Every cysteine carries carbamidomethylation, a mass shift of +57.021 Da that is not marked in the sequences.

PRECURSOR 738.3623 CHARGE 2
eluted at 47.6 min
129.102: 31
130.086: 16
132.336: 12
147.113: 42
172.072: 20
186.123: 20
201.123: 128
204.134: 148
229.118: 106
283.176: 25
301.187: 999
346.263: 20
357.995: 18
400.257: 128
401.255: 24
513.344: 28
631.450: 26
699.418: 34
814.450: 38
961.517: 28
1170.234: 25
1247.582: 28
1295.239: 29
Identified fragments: 147.113: y(1) +K | 204.134: y(2) +G | 301.187: y(3) +P | 400.257: y(4) +V | 513.344: y(5) +I | 699.418: y(6) +W | 814.450: y(7) +N[+0.9840] | 961.517: y(8) +F | 1247.582: y(11) +NGD | 229.118: b(2) +VE | 129.102: y(1)-H2O | 130.086: y(1)-NH3 | 186.123: y(2)-H2O | 283.176: y(3)-H2O | 201.123: a(2) | 172.072: int NG
Proposed peptide: VENGDFN[+0.9840]WIVPGK - confident, 98%
Modified residues: deamidation on N7
Chemical formula: C68H98N16O21
Error: +0.5 ppm
Protein: Dual specificity protein phosphatase CDC14A (CDC14A, Q9UNH5)
Precursor neutral mass: 1474.710 Da
Residues whose order the peaks leave open: V1-E2, N3-D5

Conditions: The sample derives from Homo sapiens. Proteolysis: trypsin. Fragmentation mode: HCD.